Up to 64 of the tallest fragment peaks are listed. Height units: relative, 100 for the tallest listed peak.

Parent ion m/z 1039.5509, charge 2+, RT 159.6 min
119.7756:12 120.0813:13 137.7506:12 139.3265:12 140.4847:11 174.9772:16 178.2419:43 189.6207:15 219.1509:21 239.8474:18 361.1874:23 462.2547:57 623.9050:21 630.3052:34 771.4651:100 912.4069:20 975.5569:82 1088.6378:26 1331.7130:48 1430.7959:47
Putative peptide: FVNTWVDQIGFPLVSVEK
ID confidence: very likely
Could also be: nothing close
Mods: none
Calculated monoisotopic mass: 2077.0884 Da
Precursor error: -0.6 ppm
Share of listed intensity explained: 72%
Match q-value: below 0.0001
Protein match: Aminopeptidase-like protein AC3.5 (AC3.5, Q17405)
Residues: 645-662
Precursor neutral mass: 2077.087 Da
Stretches of unproven order: F1-N3, T4-W5, D7-Q8, G10-F11, P12-V14, S15-K18
Annotation: imm F at 120.0813, a2 at 219.1509, b3 at 361.1874, y4 at 462.2547, b5-18 at 630.3052, y7 at 771.4651, y9 at 975.5569, y10 at 1088.6378, y12 at 1331.7130, y13 at 1430.7959

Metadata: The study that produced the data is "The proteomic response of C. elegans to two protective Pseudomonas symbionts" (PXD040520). Source species: Caenorhabditis elegans. Conditions of this sample: material: whole body; genotype: wild type; treatment: Pseudomonas lurida MYb11; time: 12 h post L4 (young adult); medium: peptone-free medium plates. Protein digestion was performed with trypsin. Mass spectrometer: Orbitrap Fusion Lumos. Fragmentation method: HCD.